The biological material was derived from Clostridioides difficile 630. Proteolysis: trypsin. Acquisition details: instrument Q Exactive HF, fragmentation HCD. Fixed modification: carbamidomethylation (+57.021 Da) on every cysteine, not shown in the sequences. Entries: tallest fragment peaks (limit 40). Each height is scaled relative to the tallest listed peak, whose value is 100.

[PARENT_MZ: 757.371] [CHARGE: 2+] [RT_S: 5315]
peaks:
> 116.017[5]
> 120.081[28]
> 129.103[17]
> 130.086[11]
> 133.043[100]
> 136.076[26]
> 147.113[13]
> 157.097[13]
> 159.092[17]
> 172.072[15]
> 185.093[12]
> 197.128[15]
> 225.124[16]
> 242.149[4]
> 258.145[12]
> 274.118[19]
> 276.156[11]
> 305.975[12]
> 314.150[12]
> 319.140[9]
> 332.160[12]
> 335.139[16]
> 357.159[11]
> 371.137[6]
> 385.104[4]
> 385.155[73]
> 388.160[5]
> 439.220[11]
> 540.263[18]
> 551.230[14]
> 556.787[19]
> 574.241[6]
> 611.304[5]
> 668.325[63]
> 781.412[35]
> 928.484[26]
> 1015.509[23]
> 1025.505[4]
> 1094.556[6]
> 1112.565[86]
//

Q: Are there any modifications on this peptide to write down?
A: No, nothing to report.

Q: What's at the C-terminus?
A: Lysine, i.e. K.

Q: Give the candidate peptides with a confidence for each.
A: QLCPSFLGATYEK (prob. 99%)

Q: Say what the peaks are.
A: imm. F at 120.08, y1-H2O at 129.10, y1-NH3 at 130.09, imm. C(cam) at 133.04, imm. Y at 136.08, y1 at 147.11, internal PS-CO at 157.10, internal PS at 185.09, b2-NH3 at 225.12, b2 at 242.15, y2-H2O at 258.15, y2 at 276.16, internal PSF-H2O at 314.15, internal PSF at 332.16, b3-NH3 at 385.16, y3 at 439.22, y4 at 540.26, y10²⁺ at 556.79, y5 at 611.30, y6 at 668.33, y7 at 781.41, y8 at 928.48, y9 at 1015.51, y10-H2O at 1094.56, y10 at 1112.57